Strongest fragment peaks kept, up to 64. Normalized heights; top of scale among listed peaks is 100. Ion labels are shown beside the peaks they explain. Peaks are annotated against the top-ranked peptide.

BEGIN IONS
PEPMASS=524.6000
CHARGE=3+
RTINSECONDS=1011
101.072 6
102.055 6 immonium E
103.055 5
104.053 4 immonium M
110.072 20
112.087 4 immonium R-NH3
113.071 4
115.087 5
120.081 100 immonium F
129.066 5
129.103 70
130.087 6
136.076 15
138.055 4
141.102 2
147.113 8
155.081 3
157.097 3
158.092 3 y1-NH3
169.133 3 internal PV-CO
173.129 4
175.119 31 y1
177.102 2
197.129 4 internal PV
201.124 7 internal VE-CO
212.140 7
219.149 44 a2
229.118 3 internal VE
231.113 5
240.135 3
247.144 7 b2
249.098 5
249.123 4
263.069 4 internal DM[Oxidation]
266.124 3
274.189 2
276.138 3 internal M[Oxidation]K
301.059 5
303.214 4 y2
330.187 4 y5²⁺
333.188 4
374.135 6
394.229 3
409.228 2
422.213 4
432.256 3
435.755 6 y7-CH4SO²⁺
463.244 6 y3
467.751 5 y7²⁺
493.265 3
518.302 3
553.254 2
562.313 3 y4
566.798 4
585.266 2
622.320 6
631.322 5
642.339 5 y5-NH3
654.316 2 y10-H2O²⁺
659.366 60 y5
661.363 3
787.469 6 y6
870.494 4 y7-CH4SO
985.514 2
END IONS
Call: FVEFDM[Oxidation]KPVC[Carbamidomethyl]KR [good]
Modifications: oxidation on M6 and carbamidomethylation on C10; Matched intensity: 57%; Cleavages seen: 8 of 11; From protein: LIM and senescent cell antigen-like-containing domain protein 2 (LIMS2, Q7Z4I7); Position in protein: 296-307; Species: Homo sapiens

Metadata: The sample was obtained from Homo sapiens. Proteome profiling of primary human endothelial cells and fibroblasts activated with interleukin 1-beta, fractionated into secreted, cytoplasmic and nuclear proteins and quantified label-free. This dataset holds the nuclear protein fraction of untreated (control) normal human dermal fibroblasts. Recorded for this sample: material: primary fibroblasts; treatment: untreated control; extract: nuclear protein fraction; method: LC-MS/MS Q Exactive, data-dependent, label-free. Digested with trypsin. Ions fragmented via HCD.